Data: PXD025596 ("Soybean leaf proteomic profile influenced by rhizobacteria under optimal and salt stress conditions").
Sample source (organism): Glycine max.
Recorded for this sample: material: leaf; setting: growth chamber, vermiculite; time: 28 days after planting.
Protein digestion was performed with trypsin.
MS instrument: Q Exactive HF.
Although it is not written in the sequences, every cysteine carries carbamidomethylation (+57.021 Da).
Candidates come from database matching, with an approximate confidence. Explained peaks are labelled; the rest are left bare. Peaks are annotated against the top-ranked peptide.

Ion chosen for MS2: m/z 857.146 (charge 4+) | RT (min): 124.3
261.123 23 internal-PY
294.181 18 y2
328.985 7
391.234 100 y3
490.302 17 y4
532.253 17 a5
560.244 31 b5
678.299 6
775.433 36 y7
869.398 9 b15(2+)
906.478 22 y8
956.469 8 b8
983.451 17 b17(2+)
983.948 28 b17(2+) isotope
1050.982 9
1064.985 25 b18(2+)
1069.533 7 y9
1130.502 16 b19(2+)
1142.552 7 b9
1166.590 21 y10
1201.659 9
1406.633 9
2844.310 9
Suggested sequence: STAYHPWLWSAGNHEIDYMPYMGEVVPFK
Match confidence: 0.90
Molecular formula: C161H221N37O43S2
Matched intensity: 89%
Cleavages seen: 13 of 28
Protein's organism: Glycine max
Order not shown by the fragments: S1-H5, P6-L8, S10-E15, I16-D17, G23-V25, F28-K29